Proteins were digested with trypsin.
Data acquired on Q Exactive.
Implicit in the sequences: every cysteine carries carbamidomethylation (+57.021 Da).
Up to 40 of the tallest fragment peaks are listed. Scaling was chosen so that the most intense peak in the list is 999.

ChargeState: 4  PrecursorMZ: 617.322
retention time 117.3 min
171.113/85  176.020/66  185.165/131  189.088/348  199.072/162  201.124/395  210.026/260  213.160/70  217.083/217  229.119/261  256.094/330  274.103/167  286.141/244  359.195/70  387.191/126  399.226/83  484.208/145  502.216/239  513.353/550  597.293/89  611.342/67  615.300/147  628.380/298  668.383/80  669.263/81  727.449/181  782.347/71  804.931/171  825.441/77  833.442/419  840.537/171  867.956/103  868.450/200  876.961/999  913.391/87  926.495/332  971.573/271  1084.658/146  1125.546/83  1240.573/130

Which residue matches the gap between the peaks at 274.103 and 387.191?
The gap is 113.088, which matches leucine or isoleucine (L/I), residue mass 113.084.

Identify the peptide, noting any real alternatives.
{"DTGLDIVSGGTDNHLMLVDLRPK": "99%"}

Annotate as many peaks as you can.
171.113	int. GL
185.165	int. IV-28
189.088	a(2)
199.072	b(2)-18
201.124	int. LD-28
213.160	int. IV
217.083	b(2)
229.119	int. LD
256.094	b(3)-18
274.103	b(3)
286.141	int. GLD
359.195	a(4)
387.191	b(4)
399.226	int. GLDI
484.208	b(5)-18
502.216	b(5)
513.353	y(4)
597.293	b(6)-18
615.300	b(6)
628.380	y(5)
668.383	y(11)^2
727.449	y(6)
804.931	y(14)^2
833.442	y(15)^2
840.537	y(7)
867.956	y(16)-18^2
868.450	y(16)-17^2
876.961	y(16)^2
926.495	y(17)^2
971.573	y(8)
1084.658	y(9)

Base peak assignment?
You are looking at y(16)^2 at m/z 876.961, which corresponds to the last 16 residues (SGGTDNHLMLVDLRPK), charge 2+.

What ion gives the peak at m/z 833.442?
Ion y(15)^2 is the peak at m/z 833.442: the last 15 residues (GGTDNHLMLVDLRPK), charge 2+.